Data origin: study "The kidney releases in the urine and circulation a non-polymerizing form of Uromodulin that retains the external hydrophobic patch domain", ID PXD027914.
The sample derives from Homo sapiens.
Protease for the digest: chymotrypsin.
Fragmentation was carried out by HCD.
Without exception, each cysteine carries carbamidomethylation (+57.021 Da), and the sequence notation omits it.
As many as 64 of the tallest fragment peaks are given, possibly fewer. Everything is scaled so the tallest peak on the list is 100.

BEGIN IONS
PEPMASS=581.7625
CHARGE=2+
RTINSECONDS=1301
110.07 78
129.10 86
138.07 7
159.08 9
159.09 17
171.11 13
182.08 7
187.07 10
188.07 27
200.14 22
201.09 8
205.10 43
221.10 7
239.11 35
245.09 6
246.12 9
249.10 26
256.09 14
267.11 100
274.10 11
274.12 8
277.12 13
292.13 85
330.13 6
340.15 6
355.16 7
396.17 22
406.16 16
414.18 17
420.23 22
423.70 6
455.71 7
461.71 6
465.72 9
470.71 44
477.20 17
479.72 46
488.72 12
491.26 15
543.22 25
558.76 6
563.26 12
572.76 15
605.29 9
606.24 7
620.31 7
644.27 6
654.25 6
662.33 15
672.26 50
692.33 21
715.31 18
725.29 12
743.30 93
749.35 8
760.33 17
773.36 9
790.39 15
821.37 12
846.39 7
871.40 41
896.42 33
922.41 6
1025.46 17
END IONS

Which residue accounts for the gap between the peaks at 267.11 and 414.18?
The observed gap, 147.07, agrees with the residue mass of phenylalanine (F), 147.07.

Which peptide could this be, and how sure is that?
HEFEEAKSW
Assignment confidence: confident, 99%

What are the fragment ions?
b2 267.11
b6 743.30
y2 292.13
immonium H 110.07
b5 672.26
b8++ 479.72
b8-H2O++ 470.71
y1 205.10
b7 871.40
a2 239.11
y7 896.42
b2-H2O 249.10
b4 543.22
b3-H2O 396.17
y3 420.23
int. AK 200.14
a6 715.31
immonium W 159.09
b3 414.18
y8 1025.46
int. FEEA 477.20
int. EFE 406.16
precursor-H2O++ 572.76
y4 491.26
int. EF 277.12
b6-H2O 725.29
y6 749.35
y2-H2O 274.12
int. EA 201.09
y5 620.31
a5 644.27
b5-H2O 654.25
int. EEA 330.13